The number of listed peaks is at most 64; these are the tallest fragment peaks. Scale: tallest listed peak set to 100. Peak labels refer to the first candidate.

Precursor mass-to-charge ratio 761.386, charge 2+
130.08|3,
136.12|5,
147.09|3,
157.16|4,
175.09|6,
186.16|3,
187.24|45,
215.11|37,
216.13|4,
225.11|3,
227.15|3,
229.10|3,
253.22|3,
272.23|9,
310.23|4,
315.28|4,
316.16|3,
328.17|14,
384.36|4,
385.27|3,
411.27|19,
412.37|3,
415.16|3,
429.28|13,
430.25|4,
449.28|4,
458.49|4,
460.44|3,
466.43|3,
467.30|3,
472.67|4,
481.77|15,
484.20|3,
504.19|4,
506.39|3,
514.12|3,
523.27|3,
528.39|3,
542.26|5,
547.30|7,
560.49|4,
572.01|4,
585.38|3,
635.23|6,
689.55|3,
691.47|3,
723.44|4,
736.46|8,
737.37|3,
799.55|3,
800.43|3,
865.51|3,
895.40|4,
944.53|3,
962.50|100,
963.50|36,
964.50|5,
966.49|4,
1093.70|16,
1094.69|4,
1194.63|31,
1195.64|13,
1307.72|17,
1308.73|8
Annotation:
mz,ion
175.09,y1
504.19,y4
635.23,y5
736.46,y6
865.51,y7
962.50,y8
481.77,y8++
1093.70,y9
547.30,y9++
1194.63,y10
1307.72,y11
215.11,b2
328.17,b3
429.28,b4
560.49,b5
157.16,y1-H2O
944.53,y8-H2O
310.23,b3-H2O
411.27,b4-H2O
542.26,b5-H2O
187.24,a2
412.37,b4-H2O isotope
430.25,b4 isotope
737.37,y6 isotope
963.50,y8 isotope
1094.69,y9 isotope
1195.64,y10 isotope
1308.73,y11 isotope
Proposed peptides:
  TILTMPETMSIER | almost certain, 99%
Monoisotopic mass: 1520.7579 Da; From protein: Cysteine synthase (Ccel_3186, B8I0F0); Residues: 93-105; Measured neutral mass: 1520.757 Da

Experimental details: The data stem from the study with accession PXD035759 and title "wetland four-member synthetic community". The proteins were cleaved with trypsin. For these measurements the instrument was LTQ Orbitrap Elite and fragmentation was done by HCD. Fragment m/z values are accurate only to about 0.5.